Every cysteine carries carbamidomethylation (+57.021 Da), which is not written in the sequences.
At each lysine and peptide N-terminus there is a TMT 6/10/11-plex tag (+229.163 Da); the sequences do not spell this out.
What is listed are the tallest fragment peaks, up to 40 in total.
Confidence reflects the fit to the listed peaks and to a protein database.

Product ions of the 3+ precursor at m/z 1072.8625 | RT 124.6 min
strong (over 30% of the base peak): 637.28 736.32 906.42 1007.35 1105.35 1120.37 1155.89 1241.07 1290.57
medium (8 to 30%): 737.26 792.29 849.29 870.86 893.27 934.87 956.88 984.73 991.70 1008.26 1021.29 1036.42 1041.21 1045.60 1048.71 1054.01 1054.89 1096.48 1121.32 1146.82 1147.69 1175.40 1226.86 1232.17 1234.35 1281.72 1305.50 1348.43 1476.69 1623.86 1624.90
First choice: TGPCFTQVNNQM[+15.9949]CQGQLTGIVCTK (firm)
PTMs: oxidation on M12
Monoisotopic mass: 3215.5601 Da
Precursor mass error: +1.7 ppm
Bonds covered: 13 of 23
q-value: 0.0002
From protein: Fibrillin-2 (FBN2, P35556)
Species: Homo sapiens
Order not shown by the fragments: T1-F5, V8-N9, M12-Q14, Q16-L17, C22-K24
Fragment assignments:
637.28  y3
736.32  y4
737.26  y4 13C
792.29  b5
849.29  y5
870.86  y13++
893.27  b6
906.42  y6
934.87  y14++
984.73  b15++
991.70  y15++
1007.35  y7
1008.26  y7 13C
1021.29  b7
1048.71  b16++ or y16++
1096.48  b17-H2O++
1105.35  b17++
1120.37  y8 or b8
1146.82  b18-H2O++
1155.89  b18++
1175.40  b19-H2O++
1232.17  b20-H2O++
1234.35  b9
1241.07  b20++
1281.72  b21-H2O++
1290.57  b21++
1305.50  y10
1348.43  b10
1476.69  b11

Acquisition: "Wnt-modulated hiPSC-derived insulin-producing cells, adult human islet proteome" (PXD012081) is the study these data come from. The sample under study is from Homo sapiens. Proteins were proteolysed with trypsin. Recorded with CID fragmentation (instrument: Orbitrap Fusion). Fragment tolerance: 0.5 m/z.